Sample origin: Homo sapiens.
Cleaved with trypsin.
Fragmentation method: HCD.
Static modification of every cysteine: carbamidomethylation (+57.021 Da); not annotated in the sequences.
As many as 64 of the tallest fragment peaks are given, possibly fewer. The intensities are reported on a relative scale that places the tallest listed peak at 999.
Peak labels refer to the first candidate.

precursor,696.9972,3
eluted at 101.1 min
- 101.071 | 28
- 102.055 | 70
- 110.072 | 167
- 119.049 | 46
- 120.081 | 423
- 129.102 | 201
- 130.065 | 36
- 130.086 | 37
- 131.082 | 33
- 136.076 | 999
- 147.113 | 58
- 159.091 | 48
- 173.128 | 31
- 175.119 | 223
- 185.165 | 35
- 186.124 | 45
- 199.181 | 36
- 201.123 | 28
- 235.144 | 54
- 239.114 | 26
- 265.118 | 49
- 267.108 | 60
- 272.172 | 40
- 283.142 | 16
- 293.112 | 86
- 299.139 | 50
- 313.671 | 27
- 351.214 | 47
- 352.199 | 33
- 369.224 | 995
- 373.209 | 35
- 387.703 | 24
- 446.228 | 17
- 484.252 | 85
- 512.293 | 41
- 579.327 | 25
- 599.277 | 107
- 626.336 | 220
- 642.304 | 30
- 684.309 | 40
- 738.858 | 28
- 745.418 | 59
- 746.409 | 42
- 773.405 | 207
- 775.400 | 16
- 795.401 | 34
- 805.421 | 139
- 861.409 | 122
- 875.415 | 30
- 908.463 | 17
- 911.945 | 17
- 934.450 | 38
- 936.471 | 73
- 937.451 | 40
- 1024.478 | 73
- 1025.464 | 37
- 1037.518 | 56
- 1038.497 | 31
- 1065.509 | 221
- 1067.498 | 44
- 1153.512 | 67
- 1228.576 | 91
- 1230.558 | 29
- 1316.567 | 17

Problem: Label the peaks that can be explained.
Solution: 175.119 is y1 | 272.172 is y2 | 369.224 is y3 | 484.252 is y4 | 599.277 is y5 | 861.409 is y7 | 1024.478 is y8 | 1153.512 is y9 | 1316.567 is y10 | 512.293 is b5 | 626.336 is b6 | 313.671 is b6 2+ | 773.405 is b7 | 936.471 is b8 | 1065.509 is b9 | 1228.576 is b10 | 351.214 is y3-H2O | 352.199 is y3-NH3 | 1037.518 is a9 | 265.118 is int. YE-CO | 293.112 is int. YE | 102.055 is imm(E) | 120.081 is imm(F) | 136.076 is imm(Y)

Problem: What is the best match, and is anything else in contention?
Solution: RALGNNFYEYYVDDPPR - 99%

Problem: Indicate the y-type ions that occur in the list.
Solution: y1, y2, y3, y4, y5, y7, y8, y9 and y10.

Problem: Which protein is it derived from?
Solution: GTP cyclohydrolase 1 feedback regulatory protein (GCHFR, P30047), residues 38 to 54.

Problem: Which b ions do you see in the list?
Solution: b5, b6, b7, b8, b9 and b10.

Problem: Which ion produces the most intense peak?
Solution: At m/z 136.076 the ion is imm(Y), which denotes the immonium ion of tyrosine.